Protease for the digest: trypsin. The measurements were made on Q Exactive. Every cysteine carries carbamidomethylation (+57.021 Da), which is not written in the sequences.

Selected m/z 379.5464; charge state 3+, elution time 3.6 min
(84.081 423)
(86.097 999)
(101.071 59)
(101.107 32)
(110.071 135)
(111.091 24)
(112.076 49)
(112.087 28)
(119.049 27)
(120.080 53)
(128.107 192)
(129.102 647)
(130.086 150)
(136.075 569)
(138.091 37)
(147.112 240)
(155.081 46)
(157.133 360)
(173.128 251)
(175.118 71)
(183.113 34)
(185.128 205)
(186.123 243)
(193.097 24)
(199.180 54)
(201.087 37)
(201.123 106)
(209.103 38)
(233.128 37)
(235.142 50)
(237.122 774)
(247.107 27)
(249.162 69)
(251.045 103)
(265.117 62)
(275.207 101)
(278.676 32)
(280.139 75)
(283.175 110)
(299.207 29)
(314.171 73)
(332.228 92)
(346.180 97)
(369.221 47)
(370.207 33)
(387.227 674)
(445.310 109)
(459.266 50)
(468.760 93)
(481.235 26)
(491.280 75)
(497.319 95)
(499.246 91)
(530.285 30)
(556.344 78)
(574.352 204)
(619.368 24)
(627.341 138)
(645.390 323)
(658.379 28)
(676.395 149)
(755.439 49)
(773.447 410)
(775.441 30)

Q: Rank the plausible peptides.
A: VTYPGKSEKK
Posterior probability: 0.99

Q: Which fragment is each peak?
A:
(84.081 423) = immonium K-NH3
(86.097 999) = ?
(101.071 59) = ?
(101.107 32) = immonium K
(110.071 135) = ?
(111.091 24) = ?
(112.076 49) = ?
(112.087 28) = ?
(119.049 27) = ?
(120.080 53) = ?
(128.107 192) = ?
(129.102 647) = y1-H2O
(130.086 150) = y1-NH3
(136.075 569) = immonium Y
(138.091 37) = ?
(147.112 240) = y1
(155.081 46) = ?
(157.133 360) = ?
(173.128 251) = a2
(175.118 71) = ?
(183.113 34) = b2-H2O
(185.128 205) = ?
(186.123 243) = ?
(193.097 24) = ?
(199.180 54) = ?
(201.087 37) = ?
(201.123 106) = b2
(209.103 38) = ?
(233.128 37) = ?
(235.142 50) = ?
(237.122 774) = ?
(247.107 27) = ?
(249.162 69) = ?
(251.045 103) = ?
(265.117 62) = ?
(275.207 101) = y2
(278.676 32) = ?
(280.139 75) = ?
(283.175 110) = int PGK
(299.207 29) = ?
(314.171 73) = ?
(332.228 92) = ?
(346.180 97) = ?
(369.221 47) = ?
(370.207 33) = int PGKS
(387.227 674) = y7 2+
(445.310 109) = ?
(459.266 50) = ?
(468.760 93) = y8 2+
(481.235 26) = ?
(491.280 75) = y4
(497.319 95) = ?
(499.246 91) = int PGKSE
(530.285 30) = ?
(556.344 78) = ?
(574.352 204) = ?
(619.368 24) = y5
(627.341 138) = int PGKSEK
(645.390 323) = ?
(658.379 28) = y6-H2O
(676.395 149) = y6
(755.439 49) = y7-H2O
(773.447 410) = y7
(775.441 30) = ?
Apparently also in the isolation window: LAELGKK [z=2] - b2 185.128, b3 314.171, y3 332.228, y4 445.310, y5 574.352, y6 645.390